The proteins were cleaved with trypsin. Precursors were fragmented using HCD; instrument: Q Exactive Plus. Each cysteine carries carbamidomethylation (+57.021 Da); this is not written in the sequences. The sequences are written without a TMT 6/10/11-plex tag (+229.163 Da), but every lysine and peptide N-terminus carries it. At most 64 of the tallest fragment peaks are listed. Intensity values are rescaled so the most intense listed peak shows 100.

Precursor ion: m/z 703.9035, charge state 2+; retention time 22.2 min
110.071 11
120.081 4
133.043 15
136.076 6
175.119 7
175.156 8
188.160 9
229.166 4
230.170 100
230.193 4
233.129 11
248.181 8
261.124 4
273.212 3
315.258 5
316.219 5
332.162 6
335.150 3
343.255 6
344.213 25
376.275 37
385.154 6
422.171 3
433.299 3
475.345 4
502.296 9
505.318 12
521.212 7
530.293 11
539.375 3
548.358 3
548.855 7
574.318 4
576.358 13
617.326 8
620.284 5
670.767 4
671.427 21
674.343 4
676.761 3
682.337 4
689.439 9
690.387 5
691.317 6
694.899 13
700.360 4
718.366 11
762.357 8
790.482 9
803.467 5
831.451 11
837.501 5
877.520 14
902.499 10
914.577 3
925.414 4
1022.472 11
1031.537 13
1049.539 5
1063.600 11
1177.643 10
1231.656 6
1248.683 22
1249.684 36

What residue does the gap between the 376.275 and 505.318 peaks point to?
A gap of 129.043 fits glutamate (E), residue mass 129.043.

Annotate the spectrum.
y1 +K 376.275
y2 +E 505.318
y3 +A 576.358
y4 +L 689.439
y5 +T 790.482
y6 +S 877.520
y7 +W 1063.600
b1 +N 344.213
b2 +W 530.293
b3 +S 617.326
b4 +T 718.366
b5 +L 831.451
b6 +A 902.499
b7 +E 1031.537
y4-H2O 671.427
b4-H2O 700.360
a1 316.219
a2 502.296
a5 803.467
precursor-H2O++ 694.899
tag ion 230.170

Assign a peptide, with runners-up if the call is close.
NWSTLAEK
Chance of being right: 99%
Also possible: none

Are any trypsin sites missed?
None.

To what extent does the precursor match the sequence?
Referenced to the computed m/z of 703.9058, the error is -3.3 ppm.

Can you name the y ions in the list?
y1, y2, y3, y4, y5, y6 and y7.

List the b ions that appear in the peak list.
b1, b2, b3, b4, b5, b6 and b7.